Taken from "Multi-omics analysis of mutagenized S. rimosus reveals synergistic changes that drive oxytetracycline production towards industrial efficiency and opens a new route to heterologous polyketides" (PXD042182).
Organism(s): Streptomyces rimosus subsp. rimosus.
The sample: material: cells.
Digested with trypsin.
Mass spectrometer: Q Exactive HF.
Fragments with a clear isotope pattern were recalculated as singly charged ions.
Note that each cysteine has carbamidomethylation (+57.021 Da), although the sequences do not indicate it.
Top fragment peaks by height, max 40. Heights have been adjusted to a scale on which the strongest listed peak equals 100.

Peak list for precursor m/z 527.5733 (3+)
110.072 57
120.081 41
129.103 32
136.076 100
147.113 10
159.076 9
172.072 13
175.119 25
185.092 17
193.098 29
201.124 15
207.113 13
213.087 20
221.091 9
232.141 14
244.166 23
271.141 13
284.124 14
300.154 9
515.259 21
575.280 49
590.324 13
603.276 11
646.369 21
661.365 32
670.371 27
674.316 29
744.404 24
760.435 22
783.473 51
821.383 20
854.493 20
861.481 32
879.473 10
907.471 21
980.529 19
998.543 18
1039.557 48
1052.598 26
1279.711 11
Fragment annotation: 175.119 y(1) | 110.072 H immonium
Hits:
  LGAGEQPHGDGNADSR - toss-up
Observed mass: 1579.698 Da